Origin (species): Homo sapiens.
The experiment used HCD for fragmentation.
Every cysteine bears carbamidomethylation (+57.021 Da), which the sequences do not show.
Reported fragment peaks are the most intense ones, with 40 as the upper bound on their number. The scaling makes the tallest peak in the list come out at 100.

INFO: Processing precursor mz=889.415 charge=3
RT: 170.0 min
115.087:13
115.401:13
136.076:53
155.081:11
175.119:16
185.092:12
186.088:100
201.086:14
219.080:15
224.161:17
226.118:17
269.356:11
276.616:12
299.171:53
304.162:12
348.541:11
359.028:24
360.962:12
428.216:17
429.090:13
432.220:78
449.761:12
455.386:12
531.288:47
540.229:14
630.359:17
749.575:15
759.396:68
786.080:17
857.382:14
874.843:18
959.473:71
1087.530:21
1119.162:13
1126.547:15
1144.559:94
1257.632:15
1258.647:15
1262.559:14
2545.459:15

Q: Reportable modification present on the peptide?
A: Yes, the peptide is modified: oxidation on M13.

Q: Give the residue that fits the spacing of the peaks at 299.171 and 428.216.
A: The peaks are 129.045 apart, matching glutamate (E) with residue mass 129.043.

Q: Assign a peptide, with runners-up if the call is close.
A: ANLEGEETFEAAM[+15.9949]LGQAEEVVQER
Conf.: 0.99

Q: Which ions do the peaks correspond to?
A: 175.119: y1, 186.088: b2, 201.086: internal EA, 219.080: internal AM[+15.9949], 299.171: b3, 304.162: y2, 428.216: b4, 432.220: y3, 531.288: y4, 630.359: y5, 759.396: y6, 959.473: y8, 1087.530: y9, 1126.547: y10-H2O, 1144.559: y10, 1257.632: y11, 1262.559: b12

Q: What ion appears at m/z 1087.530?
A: m/z 1087.530 is labelled y9, which refers to the last 9 residues (QAEEVVQER), charge 1+.

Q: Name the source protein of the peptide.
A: T-complex protein 1 subunit alpha (TCP1, P17987), residues 332 to 355.

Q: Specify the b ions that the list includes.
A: b2, b3, b4 and b12.

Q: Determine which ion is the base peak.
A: The ion at m/z 186.088 is b2, corresponding to the first 2 residues (AN), charge 1+.